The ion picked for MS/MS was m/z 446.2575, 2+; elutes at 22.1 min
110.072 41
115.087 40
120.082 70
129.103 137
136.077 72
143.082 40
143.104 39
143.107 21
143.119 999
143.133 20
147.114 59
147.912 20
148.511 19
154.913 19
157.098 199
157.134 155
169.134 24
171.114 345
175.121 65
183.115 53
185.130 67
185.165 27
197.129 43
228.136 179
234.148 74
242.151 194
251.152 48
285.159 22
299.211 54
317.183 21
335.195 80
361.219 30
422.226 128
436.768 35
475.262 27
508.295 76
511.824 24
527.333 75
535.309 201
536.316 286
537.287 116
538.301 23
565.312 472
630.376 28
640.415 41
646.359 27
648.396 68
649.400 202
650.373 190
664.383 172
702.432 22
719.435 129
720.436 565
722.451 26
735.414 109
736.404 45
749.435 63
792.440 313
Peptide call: VGAVGFSVR (0.99)
Modified residues: none; Calculated monoisotopic mass: 890.4974 Da; Precursor mass error: +3.4 ppm; Share of listed intensity explained: 28%; Backbone bonds with an ion: 7 of 8; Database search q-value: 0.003; Measured neutral mass: 890.500 Da
Fragment annotation:
| m/z | ion |
|---|---|
| 120.082 | F immonium |
| 129.103 | a2 |
| 157.098 | b2 |
| 175.121 | y1 |
| 228.136 | b3 |
| 285.159 | int. GAVG |
| 361.219 | y3 |
| 508.295 | y4 |
| 565.312 | y5 |
| 646.359 | y6-18 |
| 664.383 | y6 |
| 735.414 | y7 |
| 792.440 | y8 |

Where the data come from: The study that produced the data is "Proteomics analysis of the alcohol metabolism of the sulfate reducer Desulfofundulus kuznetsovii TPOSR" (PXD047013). The biological material was derived from Desulfofundulus sp. TPOSR. Cell pellets sonicated in Tris-HCl, reduced (DTT), denatured (urea), alkylated (acrylamide), protein aggregation capture on magnetic beads, trypsin digestion, C8 cleanup; nanoLC C18 50 min gradient, Orbitrap Exploris 480 MS/MS, label-free quantification. Conditions of this sample: strain: TPOSR (DSM 110707); genome: GCF_011393055.1; material: cells; treatment: lactate (20 mM) as electron donor; time: mid-exponential phase. Proteolysis was carried out with trypsin. Mass spectrometer: Orbitrap Exploris 480. Fragmentation method: HCD.